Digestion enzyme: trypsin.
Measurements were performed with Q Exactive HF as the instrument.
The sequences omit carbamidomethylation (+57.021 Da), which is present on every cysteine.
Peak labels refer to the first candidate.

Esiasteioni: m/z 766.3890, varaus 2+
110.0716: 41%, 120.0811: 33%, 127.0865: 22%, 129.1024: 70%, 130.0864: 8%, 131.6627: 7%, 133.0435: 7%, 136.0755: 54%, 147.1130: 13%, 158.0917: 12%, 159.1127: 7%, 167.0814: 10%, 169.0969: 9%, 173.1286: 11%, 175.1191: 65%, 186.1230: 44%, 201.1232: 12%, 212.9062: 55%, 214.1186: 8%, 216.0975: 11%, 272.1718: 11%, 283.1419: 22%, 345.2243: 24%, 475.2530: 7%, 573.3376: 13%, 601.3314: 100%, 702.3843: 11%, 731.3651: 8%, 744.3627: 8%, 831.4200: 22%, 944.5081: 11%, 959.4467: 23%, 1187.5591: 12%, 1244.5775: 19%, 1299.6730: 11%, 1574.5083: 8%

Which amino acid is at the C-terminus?
Arginine, R.

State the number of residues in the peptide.
It has 13 residues.

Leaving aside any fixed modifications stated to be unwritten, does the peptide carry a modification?
None to report.

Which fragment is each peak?
y1 (175.1191), y3 (345.2243), y5 (573.3376), y6 (702.3843), y7 (831.4200), y8 (944.5081), y10^2 (601.3314), b2 (216.0975), b8 (959.4467), b10 (1187.5591), b11 (1244.5775), y1-NH3 (158.0917), y11-NH3 (1299.6730)

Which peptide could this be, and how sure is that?
SQDTRLEEVEGLR (confidence 0.99)

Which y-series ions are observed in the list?
y1, y3, y5, y6, y7, y8 and y10.

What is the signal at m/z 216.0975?
mz=216.0975; ion=b2; description=the first 2 residues (SQ), charge 1+

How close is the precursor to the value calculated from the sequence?
By calculation the m/z is 766.3892, which means an error of -0.2 ppm.

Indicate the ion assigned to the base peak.
m/z 601.3314 is due to y10^2, that is, the last 10 residues (TRLEEVEGLR), charge 2+.